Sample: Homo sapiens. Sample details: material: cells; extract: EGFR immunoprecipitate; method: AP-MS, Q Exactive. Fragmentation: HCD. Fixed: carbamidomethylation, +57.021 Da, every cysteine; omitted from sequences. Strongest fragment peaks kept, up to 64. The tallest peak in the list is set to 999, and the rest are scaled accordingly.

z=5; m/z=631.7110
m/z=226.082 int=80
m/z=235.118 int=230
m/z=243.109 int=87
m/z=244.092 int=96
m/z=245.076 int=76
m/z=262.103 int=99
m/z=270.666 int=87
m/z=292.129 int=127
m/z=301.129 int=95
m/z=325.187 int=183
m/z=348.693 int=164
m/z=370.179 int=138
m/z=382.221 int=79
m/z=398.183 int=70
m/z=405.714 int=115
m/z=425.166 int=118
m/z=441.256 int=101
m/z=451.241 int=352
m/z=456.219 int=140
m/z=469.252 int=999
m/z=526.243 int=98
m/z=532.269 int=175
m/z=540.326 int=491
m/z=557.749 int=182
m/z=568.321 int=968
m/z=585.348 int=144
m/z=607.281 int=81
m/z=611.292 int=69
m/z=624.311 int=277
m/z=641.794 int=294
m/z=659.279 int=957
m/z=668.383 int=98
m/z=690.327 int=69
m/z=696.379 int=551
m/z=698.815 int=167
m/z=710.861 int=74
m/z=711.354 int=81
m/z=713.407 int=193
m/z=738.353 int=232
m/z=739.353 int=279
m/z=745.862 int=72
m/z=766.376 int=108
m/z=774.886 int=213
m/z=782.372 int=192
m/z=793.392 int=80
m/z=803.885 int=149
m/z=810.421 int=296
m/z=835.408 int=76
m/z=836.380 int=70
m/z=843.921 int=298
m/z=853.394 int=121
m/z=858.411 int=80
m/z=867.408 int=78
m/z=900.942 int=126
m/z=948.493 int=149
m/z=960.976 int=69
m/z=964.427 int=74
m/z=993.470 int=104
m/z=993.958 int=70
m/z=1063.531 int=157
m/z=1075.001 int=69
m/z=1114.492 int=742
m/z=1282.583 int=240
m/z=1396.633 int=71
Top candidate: RPAGSVQNPVYHNQPLNPAPSRDPHYQD - confident
Chemical formula: C137H204N44O43
Precursor error: +1.8 ppm
Matched intensity: 79%
Bonds covered: 15 of 27
Measured neutral mass: 3153.519 Da
Assignments: 262.103 is y2, 425.166 is y3, 659.279 is y5, 1114.492 is y9, 557.749 is y9(2+), 1282.583 is y11, 641.794 is y11(2+), 1396.633 is y12, 698.815 is y12(2+), 803.885 is y14(2+), 993.470 is y17(2+), 1075.001 is y18(2+), 782.372 is y20(3+), 382.221 is b4, 469.252 is b5, 568.321 is b6, 696.379 is b7, 348.693 is b7(2+), 810.421 is b8, 405.714 is b8(2+), 710.861 is b13(2+), 774.886 is b14(2+), 244.092 is y2-H2O, 245.076 is y2-NH3, 451.241 is b5-H2O, 793.392 is b8-NH3, 766.376 is b14-NH3(2+), 441.256 is a5, 540.326 is a6, 668.383 is a7, 235.118 is int(PH), 243.109 is int(QN), 292.129 is int(YQ), 301.129 is int(YH), 325.187 is int(PLN), 398.183 is int(PHY), 456.219 is int(PSRD), 526.243 is int(PHYQ), 611.292 is int(PVYHN), 624.311 is int(PAPSRD), 690.327 is int(PSRDPH), 739.353 is int(PVYHNQ)